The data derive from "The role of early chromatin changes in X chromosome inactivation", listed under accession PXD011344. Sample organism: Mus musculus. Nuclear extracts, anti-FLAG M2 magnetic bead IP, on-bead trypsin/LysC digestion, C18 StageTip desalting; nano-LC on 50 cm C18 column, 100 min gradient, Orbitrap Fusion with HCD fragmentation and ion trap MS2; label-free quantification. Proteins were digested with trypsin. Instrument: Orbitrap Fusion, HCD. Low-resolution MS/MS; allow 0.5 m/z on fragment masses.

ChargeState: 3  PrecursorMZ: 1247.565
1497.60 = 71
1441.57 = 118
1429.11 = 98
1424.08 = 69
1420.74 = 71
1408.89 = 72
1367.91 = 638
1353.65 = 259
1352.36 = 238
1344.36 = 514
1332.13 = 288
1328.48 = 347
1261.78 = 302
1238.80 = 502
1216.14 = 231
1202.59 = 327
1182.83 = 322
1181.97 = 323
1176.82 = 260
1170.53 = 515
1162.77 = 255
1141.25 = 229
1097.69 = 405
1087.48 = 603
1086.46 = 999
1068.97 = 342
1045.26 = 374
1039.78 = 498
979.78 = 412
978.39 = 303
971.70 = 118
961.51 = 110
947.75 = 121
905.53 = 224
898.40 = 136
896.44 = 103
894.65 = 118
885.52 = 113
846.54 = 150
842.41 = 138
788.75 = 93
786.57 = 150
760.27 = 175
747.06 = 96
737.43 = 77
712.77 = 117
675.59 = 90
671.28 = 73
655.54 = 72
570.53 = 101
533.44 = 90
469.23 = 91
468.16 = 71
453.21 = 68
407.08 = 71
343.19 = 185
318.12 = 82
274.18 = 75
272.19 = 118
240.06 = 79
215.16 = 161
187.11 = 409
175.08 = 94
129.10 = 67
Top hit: TIQGSMELFAEEYYPSSDRNLQASHGSSEQYSK as its M+1 isotope
Chance of being right: 40%
Lower-ranked matches: TIQGSMELFAEEYYPSSDRNLQ[Deamidated]ASHGSSEQYSK, 15%; TIQGSMELFAEEYYPSSDRN[Deamidated]LQASHGSSEQYSK, 10%; TIQGSMELFAEEYYPSSDRNLQASHGSSEQ[Deamidated]YSK, 10%; anything else, 25%
Annotation (first sequence):
1497.60 = 71 <y26^2+>
1441.57 = 118 <unknown>
1429.11 = 98 <unknown>
1424.08 = 69 <unknown>
1420.74 = 71 <unknown>
1408.89 = 72 <unknown>
1367.91 = 638 <unknown>
1353.65 = 259 <unknown>
1352.36 = 238 <unknown>
1344.36 = 514 <unknown>
1332.13 = 288 <unknown>
1328.48 = 347 <unknown>
1261.78 = 302 <unknown>
1238.80 = 502 <unknown>
1216.14 = 231 <unknown>
1202.59 = 327 <y21^2+>
1182.83 = 322 <unknown>
1181.97 = 323 <unknown>
1176.82 = 260 <unknown>
1170.53 = 515 <unknown>
1162.77 = 255 <unknown>
1141.25 = 229 <unknown>
1097.69 = 405 <unknown>
1087.48 = 603 <unknown>
1086.46 = 999 <unknown>
1068.97 = 342 <unknown>
1045.26 = 374 <unknown>
1039.78 = 498 <y19^2+>
979.78 = 412 <unknown>
978.39 = 303 <unknown>
971.70 = 118 <b26^3+>
961.51 = 110 <unknown>
947.75 = 121 <y17^2+>
905.53 = 224 <unknown>
898.40 = 136 <unknown>
896.44 = 103 <unknown>
894.65 = 118 <unknown>
885.52 = 113 <y8>
846.54 = 150 <y15^2+>
842.41 = 138 <b8-18>
788.75 = 93 <unknown>
786.57 = 150 <unknown>
760.27 = 175 <unknown>
747.06 = 96 <unknown>
737.43 = 77 <unknown>
712.77 = 117 <unknown>
675.59 = 90 <unknown>
671.28 = 73 <unknown>
655.54 = 72 <unknown>
570.53 = 101 <unknown>
533.44 = 90 <unknown>
469.23 = 91 <b5-18>
468.16 = 71 <unknown>
453.21 = 68 <unknown>
407.08 = 71 <unknown>
343.19 = 185 <b3>
318.12 = 82 <unknown>
274.18 = 75 <unknown>
272.19 = 118 <unknown>
240.06 = 79 <unknown>
215.16 = 161 <b2>
187.11 = 409 <a2>
175.08 = 94 <unknown>
129.10 = 67 <y1-18>